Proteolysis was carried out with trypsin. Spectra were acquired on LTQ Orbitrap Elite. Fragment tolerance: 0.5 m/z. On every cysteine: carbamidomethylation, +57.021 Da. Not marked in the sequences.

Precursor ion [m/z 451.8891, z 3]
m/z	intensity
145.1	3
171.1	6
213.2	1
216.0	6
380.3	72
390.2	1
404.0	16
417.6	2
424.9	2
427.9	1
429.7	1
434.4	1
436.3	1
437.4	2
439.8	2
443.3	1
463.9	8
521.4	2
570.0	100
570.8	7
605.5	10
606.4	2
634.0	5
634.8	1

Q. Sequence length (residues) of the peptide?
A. Number of residues: 12.

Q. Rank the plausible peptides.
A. SGAPDFPSTYRR, 99%

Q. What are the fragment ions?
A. [(570.0, "y9++"), (380.3, "b8++ or y9+++"), (404.0, "y10+++"), (605.5, "y10++"), (463.9, "y7++"), (216.0, "b3"), (634.0, "y11++"), (145.1, "b2"), (521.4, "y8++")]

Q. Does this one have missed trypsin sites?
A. After R11; 1 in total.

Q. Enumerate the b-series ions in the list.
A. b2 and b3.

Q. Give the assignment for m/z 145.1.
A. It is b2 at m/z 145.1: the first 2 residues (SG), charge 1+.

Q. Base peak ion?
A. The peak at m/z 570.0 is y9++: the last 9 residues (PDFPSTYRR), charge 2+.